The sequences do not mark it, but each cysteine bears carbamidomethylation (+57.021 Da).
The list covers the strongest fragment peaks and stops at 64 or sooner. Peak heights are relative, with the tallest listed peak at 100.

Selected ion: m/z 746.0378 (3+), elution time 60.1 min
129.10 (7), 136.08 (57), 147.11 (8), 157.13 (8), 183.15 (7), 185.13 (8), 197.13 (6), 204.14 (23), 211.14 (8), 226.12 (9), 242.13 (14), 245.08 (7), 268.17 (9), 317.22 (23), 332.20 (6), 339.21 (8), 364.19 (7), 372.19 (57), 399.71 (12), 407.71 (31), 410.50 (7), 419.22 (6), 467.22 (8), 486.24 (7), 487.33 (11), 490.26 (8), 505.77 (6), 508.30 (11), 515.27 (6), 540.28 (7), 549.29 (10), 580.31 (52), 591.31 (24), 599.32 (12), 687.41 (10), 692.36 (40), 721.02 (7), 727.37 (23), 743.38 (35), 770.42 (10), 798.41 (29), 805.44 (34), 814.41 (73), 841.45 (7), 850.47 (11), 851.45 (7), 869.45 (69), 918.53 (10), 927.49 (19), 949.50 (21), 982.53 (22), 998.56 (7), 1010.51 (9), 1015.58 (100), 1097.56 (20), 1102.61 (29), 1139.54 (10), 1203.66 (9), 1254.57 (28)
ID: EREALQAAIDECYEAGLLGK, 99%
Elemental formula: C95H154N26O34S
Error: +3.3 ppm
Matched intensity: 39%
Backbone bonds with an ion: 14 of 19
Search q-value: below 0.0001
Source protein: NADH-quinone oxidoreductase subunit F (nuoF, Q57DU6)
Observed mass: 2235.092 Da
Residues the ladder does not order: E1-A4, E14-A15, G16-L17
Fragment ions: 147.11 -> y1, 204.14 -> y2, 317.22 -> y3, 487.33 -> y5, 687.41 -> y7, 850.47 -> y8, 1010.51 -> y9, 1139.54 -> y10, 1254.57 -> y11, 486.24 -> b4, 599.32 -> b5, 727.37 -> b6, 364.19 -> b6(2+), 798.41 -> b7, 399.71 -> b7(2+), 869.45 -> b8, 982.53 -> b9, 1097.56 -> b10, 549.29 -> b10(2+), 129.10 -> y1-18, 851.45 -> b8-18, 540.28 -> b10-18(2+), 770.42 -> a7, 841.45 -> a8, 136.08 -> Y immonium

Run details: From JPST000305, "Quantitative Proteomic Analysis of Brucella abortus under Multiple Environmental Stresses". Taxon: Brucella abortus. Conditions of this sample: strain: 104-M; material: cells. Protease for the digest: trypsin. Instrument for these spectra: Q Exactive.